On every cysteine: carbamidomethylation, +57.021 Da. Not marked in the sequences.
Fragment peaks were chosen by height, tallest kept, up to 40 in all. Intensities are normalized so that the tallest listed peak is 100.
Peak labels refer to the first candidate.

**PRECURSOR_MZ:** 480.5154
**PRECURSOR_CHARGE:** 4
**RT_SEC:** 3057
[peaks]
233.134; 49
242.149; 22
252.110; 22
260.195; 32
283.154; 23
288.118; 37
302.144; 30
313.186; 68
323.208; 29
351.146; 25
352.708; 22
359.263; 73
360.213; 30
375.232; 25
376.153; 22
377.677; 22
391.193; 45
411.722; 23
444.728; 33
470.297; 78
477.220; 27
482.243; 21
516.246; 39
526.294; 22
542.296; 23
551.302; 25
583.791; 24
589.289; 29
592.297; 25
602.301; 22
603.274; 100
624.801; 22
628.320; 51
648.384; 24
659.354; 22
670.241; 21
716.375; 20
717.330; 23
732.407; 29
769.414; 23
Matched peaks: y2+ at 260.195, y3+ at 359.263, b3+ at 376.153, b11++ at 624.801, y4-NH3+ at 470.297, b7-CH4SO+ at 732.407, a2+ at 233.134, int. SEA at 288.118, int. ALQ at 313.186
Possible identities:
#1 M[Oxidation]IDLHGLHVSEALQVLK 0.90
Elemental formula: C85H143N23O25S
Precursor mass error: -1.1 ppm
Matched intensity: 31%
Order not shown by the fragments: M1-D3, L4-E11, A12-Q14, L16-K17

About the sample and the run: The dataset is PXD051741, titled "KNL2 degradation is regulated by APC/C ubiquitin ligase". Sample: Arabidopsis thaliana. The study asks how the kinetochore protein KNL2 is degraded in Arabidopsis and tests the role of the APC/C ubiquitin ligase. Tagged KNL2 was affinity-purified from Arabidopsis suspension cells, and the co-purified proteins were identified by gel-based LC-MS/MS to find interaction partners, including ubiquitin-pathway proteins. Experimental condition: extract: IgG bead affinity purification, in-gel tryptic digest. Enzyme: trypsin. What were the spectra measured on? maXis.